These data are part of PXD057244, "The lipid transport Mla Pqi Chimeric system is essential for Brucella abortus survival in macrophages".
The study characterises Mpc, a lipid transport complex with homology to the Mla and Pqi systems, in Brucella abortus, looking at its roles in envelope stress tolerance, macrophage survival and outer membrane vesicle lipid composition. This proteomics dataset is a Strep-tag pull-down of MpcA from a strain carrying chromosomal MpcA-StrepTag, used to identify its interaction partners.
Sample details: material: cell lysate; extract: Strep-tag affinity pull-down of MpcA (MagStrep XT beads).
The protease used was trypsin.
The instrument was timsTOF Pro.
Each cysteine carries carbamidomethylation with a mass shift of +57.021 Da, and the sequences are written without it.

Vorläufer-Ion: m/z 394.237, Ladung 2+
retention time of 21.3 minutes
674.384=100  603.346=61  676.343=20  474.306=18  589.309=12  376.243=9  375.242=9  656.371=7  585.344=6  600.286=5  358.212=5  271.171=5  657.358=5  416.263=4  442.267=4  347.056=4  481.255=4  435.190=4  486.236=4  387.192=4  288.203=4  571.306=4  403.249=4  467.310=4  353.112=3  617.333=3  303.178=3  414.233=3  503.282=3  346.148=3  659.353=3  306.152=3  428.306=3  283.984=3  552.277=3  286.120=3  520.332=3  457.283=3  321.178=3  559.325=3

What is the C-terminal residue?
Arginine [R].

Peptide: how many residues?
7 residues.

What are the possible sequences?
* IAEVSLR, 0.99

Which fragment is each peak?
288.203 [y2]; 375.242 [y3]; 474.306 [y4]; 603.346 [y5]; 674.384 [y6]; 358.212 [y3-NH3]; 457.283 [y4-NH3]; 585.344 [y5-H2O]; 656.371 [y6-H2O]; 657.358 [y6-NH3]

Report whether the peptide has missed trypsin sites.
Count: 0.